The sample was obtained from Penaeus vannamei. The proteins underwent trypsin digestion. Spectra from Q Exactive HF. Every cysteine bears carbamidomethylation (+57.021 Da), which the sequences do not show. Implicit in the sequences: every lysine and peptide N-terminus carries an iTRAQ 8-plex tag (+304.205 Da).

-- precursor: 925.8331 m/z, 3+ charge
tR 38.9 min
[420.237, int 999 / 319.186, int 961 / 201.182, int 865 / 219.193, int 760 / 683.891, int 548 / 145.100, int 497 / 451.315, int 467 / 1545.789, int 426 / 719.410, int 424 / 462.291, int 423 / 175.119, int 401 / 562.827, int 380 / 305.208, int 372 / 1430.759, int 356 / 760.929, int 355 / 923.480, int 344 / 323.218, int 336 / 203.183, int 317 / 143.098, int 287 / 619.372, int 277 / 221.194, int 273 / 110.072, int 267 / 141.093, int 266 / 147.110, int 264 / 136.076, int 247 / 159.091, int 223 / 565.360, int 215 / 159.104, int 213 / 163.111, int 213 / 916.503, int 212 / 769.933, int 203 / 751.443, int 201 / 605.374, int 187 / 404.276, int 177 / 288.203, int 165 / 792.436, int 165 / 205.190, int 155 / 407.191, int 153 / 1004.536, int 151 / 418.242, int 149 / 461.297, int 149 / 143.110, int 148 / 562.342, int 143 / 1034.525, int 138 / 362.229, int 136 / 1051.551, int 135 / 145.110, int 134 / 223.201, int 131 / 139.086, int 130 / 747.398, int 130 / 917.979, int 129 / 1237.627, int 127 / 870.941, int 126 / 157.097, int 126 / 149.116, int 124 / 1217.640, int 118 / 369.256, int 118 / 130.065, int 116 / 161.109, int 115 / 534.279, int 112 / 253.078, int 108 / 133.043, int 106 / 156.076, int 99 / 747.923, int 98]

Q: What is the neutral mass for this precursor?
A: From (m/z − 1.00728) × 3 we get 2774.477 Da.

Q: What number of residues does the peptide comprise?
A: 16 residues long.

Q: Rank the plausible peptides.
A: KADSNLEATWQGDWNK
Estimated confidence: confident

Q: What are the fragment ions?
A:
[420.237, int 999 none / 319.186, int 961 none / 201.182, int 865 none / 219.193, int 760 none / 683.891, int 548 b7++ / 145.100, int 497 none / 451.315, int 467 y1 / 1545.789, int 426 none / 719.410, int 424 b8++ / 462.291, int 423 b3++ / 175.119, int 401 none / 562.827, int 380 b5++ / 305.208, int 372 none / 1430.759, int 356 none / 760.929, int 355 b9-H2O++ / 923.480, int 344 y5 / 323.218, int 336 none / 203.183, int 317 none / 143.098, int 287 none / 619.372, int 277 b6++ / 221.194, int 273 none / 110.072, int 267 none / 141.093, int 266 none / 147.110, int 264 none / 136.076, int 247 none / 159.091, int 223 immonium W / 565.360, int 215 y2 / 159.104, int 213 none / 163.111, int 213 none / 916.503, int 212 none / 769.933, int 203 b9++ / 751.443, int 201 y3 / 605.374, int 187 none / 404.276, int 177 none / 288.203, int 165 none / 792.436, int 165 none / 205.190, int 155 none / 407.191, int 153 none / 1004.536, int 151 none / 418.242, int 149 none / 461.297, int 149 none / 143.110, int 148 none / 562.342, int 143 none / 1034.525, int 138 y6-NH3 / 362.229, int 136 none / 1051.551, int 135 y6 / 145.110, int 134 none / 223.201, int 131 none / 139.086, int 130 none / 747.398, int 130 none / 917.979, int 129 none / 1237.627, int 127 y7 / 870.941, int 126 none / 157.097, int 126 none / 149.116, int 124 none / 1217.640, int 118 none / 369.256, int 118 b1++ / 130.065, int 116 none / 161.109, int 115 none / 534.279, int 112 none / 253.078, int 108 none / 133.043, int 106 none / 156.076, int 99 none / 747.923, int 98 none]

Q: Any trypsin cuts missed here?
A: 1; cleavage was missed after K1.

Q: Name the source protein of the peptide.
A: phytanoyl-CoA dioxygenase (C7M84_004696, A0A423UAY7), residues 42 to 57.

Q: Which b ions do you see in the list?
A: b1, b3, b5, b6, b7, b8 and b9.

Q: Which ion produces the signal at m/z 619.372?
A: mz=619.372; ion=b6++; description=the first 6 residues (KADSNL), charge 2+